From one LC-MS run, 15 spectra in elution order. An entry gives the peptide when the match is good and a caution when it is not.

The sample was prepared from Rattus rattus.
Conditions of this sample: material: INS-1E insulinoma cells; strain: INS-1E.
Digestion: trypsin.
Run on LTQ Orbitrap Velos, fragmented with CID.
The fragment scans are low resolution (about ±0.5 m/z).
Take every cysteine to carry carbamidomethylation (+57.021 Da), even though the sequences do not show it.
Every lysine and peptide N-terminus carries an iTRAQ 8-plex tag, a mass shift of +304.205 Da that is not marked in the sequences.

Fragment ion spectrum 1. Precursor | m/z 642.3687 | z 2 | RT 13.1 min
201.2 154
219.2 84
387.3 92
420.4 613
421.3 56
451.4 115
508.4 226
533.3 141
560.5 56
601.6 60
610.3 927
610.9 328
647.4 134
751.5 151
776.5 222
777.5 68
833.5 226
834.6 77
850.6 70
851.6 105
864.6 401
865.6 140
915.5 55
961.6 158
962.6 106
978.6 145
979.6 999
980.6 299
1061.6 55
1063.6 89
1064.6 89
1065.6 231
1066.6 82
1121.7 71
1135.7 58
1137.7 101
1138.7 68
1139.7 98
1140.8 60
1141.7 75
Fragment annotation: none made
Hits: no peptide assigned

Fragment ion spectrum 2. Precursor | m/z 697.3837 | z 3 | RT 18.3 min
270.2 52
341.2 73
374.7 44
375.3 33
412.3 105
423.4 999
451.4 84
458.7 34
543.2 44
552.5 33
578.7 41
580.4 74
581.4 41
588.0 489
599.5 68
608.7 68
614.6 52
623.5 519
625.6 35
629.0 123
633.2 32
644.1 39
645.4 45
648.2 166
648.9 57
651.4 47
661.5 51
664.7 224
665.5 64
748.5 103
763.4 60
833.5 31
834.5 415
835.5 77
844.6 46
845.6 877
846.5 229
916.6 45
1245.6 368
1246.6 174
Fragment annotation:
y4++: 374.7
y5++: 423.4
y1: 451.4
b10++: 588.0
b11-H2O++: 614.6
b11++: 623.5
y10++: 629.0
y3: 651.4
y11++: 664.7
y4: 748.5
b5: 763.4
b6: 834.5
b6 isotope: 835.5
y5: 845.6
y5 isotope: 846.5
y6: 916.6
b11: 1245.6
b11 isotope: 1246.6
Hits:
1. QSATAAPGDAAPPAEK, 99%

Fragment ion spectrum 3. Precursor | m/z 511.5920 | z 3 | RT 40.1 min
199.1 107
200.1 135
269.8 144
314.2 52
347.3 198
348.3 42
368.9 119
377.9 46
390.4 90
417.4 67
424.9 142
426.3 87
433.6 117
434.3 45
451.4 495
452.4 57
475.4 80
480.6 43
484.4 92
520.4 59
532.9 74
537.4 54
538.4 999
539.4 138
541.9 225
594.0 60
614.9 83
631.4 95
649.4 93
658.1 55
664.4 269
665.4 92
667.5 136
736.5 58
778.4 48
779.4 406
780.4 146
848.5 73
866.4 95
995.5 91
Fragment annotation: none made
Hits: unassigned

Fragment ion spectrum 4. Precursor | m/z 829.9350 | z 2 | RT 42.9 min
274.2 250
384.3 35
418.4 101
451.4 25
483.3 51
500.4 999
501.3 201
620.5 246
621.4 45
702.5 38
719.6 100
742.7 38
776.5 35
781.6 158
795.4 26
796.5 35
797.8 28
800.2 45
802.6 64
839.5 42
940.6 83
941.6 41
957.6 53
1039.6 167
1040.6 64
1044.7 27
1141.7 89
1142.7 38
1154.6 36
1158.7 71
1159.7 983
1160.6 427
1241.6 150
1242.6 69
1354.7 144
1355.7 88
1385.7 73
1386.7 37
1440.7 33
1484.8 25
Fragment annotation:
y2: 274.2
b1: 418.4
y4-NH3: 483.3
y4: 500.4
y4 isotope: 501.3
b3: 620.5
y6: 702.5
b4: 719.6
b5-H2O: 802.6
y7: 839.5
y8: 940.6
y8 isotope: 941.6
b6: 957.6
y9: 1039.6
y9 isotope: 1040.6
b7: 1044.7
b8-H2O: 1141.7
b8-H2O isotope: 1142.7
y10: 1154.6
b8: 1159.7
b8 isotope: 1160.6
y11: 1241.6
y11 isotope: 1242.6
b10: 1385.7
b10 isotope: 1386.7
b11: 1484.8
Hits:
1. LSDVTHSDPEVR, 99%

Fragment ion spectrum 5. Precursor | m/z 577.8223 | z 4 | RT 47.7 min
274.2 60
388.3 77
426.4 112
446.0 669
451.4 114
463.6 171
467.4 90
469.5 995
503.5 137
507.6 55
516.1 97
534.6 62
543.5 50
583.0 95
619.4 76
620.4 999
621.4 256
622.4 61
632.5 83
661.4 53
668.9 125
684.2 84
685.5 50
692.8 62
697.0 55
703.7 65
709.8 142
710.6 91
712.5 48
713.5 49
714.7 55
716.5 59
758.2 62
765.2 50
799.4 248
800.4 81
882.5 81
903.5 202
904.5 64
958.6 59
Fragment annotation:
y8+++: 426.4
y5++: 446.0
y9+++: 469.5
y6++: 503.5
b3: 620.4
b3 isotope: 621.4
y3-NH3: 661.4
y9++: 703.7
b10++: 709.8
b6: 903.5
b6 isotope: 904.5
Hits:
1. SLDPADERDDVLAKR, 99%

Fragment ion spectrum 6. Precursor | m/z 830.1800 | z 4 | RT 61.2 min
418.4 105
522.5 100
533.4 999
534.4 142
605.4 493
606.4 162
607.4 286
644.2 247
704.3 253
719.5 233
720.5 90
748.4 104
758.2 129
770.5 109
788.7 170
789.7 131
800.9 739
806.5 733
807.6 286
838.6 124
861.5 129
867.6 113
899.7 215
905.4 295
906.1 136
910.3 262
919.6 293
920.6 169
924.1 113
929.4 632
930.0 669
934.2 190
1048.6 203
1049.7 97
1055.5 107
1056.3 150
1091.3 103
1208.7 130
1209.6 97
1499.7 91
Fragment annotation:
b1: 418.4
b2: 533.4
b2 isotope: 534.4
y5: 605.4
y5 isotope: 606.4
b11+++: 607.4
b13+++: 704.3
y6: 719.5
y6 isotope: 720.5
b8++: 788.7
b15+++: 800.9
y7: 806.5
y7 isotope: 807.6
b17+++: 867.6
b18+++: 905.4
b11++: 910.3
y8: 919.6
y8 isotope: 920.6
y16++ or y21+++: 929.4
y9: 1048.6
y9 isotope: 1049.7
b13++: 1055.5
y10: 1208.7
y10 isotope: 1209.6
y12: 1499.7
Hits:
1. IDPIKREDAGDYQCEISNPVSFR, 99%

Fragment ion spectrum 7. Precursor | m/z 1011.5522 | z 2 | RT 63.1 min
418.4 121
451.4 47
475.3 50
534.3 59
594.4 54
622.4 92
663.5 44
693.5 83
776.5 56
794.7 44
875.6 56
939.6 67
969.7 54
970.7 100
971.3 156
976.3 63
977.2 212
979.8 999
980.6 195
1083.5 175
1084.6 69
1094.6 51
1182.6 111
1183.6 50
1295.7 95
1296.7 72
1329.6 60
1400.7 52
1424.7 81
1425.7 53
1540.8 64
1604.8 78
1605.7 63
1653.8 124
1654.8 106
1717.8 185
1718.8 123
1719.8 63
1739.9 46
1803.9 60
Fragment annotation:
b1: 418.4
y1: 451.4
b2: 475.3
a3: 594.4
b3: 622.4
b4: 693.5
b5-H2O: 776.5
y5: 939.6
b8: 1083.5
b8 isotope: 1084.6
b9: 1182.6
b9 isotope: 1183.6
b10: 1295.7
b10 isotope: 1296.7
y9: 1329.6
y10: 1400.7
b11: 1424.7
b11 isotope: 1425.7
y12: 1604.8
y12 isotope: 1605.7
Hits:
1. LGFATSSDVIEM(+15.99)K, 99%

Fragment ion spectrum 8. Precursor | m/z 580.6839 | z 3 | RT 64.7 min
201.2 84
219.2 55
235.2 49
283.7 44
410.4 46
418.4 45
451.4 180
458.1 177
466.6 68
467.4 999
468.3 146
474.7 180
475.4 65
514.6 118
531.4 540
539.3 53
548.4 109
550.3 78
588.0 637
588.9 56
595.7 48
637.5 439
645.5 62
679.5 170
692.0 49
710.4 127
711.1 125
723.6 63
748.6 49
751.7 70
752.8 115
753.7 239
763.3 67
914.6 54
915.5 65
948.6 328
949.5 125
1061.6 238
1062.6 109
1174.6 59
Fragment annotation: none made
Hits: unidentified

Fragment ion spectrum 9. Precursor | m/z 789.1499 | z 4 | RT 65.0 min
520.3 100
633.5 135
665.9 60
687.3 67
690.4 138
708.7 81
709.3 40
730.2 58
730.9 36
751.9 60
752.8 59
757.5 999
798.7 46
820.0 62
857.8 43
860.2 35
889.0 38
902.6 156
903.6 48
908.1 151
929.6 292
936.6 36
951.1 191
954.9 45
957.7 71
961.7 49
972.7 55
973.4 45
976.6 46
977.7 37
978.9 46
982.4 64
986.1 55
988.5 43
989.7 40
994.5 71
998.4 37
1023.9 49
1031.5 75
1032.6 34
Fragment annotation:
b3: 520.3
b4: 633.5
y5 or b5: 690.4
y18+++: 708.7
b7 or y24+++: 902.6
b24+++: 951.1
b8: 1031.5
b8 isotope: 1032.6
Hits:
1. GSALGPDEAGGELERLM(+15.99)VTM(+15.99)LTERER, 90%

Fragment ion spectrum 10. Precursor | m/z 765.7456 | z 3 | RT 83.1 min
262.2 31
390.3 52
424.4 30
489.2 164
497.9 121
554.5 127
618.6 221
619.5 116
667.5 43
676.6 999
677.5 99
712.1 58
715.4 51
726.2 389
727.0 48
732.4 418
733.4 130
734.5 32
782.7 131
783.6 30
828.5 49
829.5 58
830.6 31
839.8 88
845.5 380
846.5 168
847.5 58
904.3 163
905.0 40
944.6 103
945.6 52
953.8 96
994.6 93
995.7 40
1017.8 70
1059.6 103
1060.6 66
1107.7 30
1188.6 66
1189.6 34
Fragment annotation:
y2: 262.2
y3: 390.3
b5++: 424.4
y4: 489.2
b6++: 497.9
b7++: 554.5
b9-H2O++: 667.5
b9++: 676.6
y6-NH3: 715.4
b10++: 726.2
y6: 732.4
y6 isotope: 733.4
b11++: 782.7
y7-NH3: 828.5
b5-H2O: 829.5
b5-H2O isotope: 830.6
b12++: 839.8
y7: 845.5
y7 isotope: 846.5
b13++: 904.3
y8: 944.6
y8 isotope: 945.6
b14++: 953.8
b6: 994.6
b6 isotope: 995.7
b15++: 1017.8
y9: 1059.6
y9 isotope: 1060.6
b7: 1107.7
y10: 1188.6
y10 isotope: 1189.6
Hits:
1. RGEVTFLEDVLNEVQSR, 99%

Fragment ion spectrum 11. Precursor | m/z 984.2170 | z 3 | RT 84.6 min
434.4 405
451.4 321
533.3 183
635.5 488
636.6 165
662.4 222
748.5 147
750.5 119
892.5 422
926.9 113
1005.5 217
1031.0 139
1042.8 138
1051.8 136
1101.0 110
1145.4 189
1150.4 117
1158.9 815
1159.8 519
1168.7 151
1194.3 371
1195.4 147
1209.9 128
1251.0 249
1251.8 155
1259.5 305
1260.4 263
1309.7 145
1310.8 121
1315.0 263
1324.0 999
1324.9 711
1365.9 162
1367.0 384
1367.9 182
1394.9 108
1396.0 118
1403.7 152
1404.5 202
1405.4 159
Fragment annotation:
b1: 434.4
y1: 451.4
b2: 533.3
y3: 635.5
y3 isotope: 636.6
b3: 662.4
y4: 750.5
b5: 892.5
b13++: 926.9
b6: 1005.5
b15-H2O++: 1042.8
b15++: 1051.8
b16++: 1101.0
y17++: 1145.4
b17++: 1158.9
b7: 1168.7
b18++: 1194.3
y18++: 1209.9
b19++ or y19-NH3++: 1251.0
y19++: 1259.5
y9: 1309.7
Hits:
1. EVETEIYGLRFPLSYVDALK, 99%

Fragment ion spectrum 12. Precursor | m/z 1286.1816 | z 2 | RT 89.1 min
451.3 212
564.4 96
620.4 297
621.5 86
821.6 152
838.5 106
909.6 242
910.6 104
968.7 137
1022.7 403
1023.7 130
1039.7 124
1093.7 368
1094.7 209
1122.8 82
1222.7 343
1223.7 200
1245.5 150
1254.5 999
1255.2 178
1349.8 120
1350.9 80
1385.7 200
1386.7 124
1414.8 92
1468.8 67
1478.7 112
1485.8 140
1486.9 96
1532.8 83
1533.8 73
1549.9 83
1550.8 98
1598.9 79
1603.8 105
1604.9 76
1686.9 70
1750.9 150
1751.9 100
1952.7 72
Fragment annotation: none made
Hits: not identified

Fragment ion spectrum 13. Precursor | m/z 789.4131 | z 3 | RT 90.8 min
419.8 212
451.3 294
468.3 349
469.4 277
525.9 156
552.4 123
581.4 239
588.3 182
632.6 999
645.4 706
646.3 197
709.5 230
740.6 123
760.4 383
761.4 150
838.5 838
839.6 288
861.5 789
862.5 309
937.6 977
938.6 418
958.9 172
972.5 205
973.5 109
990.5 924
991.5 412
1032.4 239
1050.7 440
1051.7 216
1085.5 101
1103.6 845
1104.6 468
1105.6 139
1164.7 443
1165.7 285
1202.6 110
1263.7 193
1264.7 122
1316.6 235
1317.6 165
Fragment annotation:
b3 or b10++: 645.4
y16++: 861.5
y8-H2O: 972.5
y8-H2O isotope: 973.5
y8: 990.5
y8 isotope: 991.5
Hits:
1. DPQPPPPAQGSPPHRDRGR, 75%

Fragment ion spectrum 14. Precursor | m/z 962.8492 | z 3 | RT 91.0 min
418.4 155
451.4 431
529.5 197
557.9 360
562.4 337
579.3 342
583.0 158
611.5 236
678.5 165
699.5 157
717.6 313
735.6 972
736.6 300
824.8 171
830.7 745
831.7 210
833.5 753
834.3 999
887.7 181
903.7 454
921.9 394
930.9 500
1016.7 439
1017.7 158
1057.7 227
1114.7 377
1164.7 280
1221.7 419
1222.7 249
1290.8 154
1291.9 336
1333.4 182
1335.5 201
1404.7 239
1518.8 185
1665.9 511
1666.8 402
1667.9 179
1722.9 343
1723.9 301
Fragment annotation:
y1: 451.4
b7++ or y2-H2O: 562.4
y7++ or y14-H2O+++: 583.0
y8++: 611.5
y3: 736.6
b13-H2O++ or y13-NH3++: 824.8
y7: 1164.7
y8: 1221.7
b13: 1665.9
b13 isotope: 1666.8
b14: 1722.9
b14 isotope: 1723.9
Hits:
1. SRLPSYDVIGDASGEVEAREK, 55%

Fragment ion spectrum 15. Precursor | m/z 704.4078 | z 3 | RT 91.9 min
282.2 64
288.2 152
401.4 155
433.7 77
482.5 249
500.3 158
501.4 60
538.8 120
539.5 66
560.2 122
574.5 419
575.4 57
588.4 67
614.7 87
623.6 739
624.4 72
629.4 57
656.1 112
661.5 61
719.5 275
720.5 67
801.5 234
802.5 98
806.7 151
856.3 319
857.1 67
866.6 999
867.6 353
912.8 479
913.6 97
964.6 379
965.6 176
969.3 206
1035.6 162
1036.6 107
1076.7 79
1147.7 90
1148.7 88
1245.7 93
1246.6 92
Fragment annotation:
y2: 288.2
y3: 401.4
y4-H2O or b6++: 482.5
y4: 500.3
b8++: 574.5
b3-H2O: 588.4
y11++: 623.6
y5: 629.4
b9++: 656.1
b4: 719.5
b4 isotope: 720.5
y7: 801.5
y7 isotope: 802.5
b12++: 806.7
b13++: 856.3
b5: 866.6
b5 isotope: 867.6
b14++: 912.8
y8: 964.6
y8 isotope: 965.6
b15++: 969.3
y9: 1035.6
y9 isotope: 1036.6
b7: 1076.7
b8: 1147.7
y11: 1245.7
Hits:
1. LTSLFPIAYDGEVLLR, 99%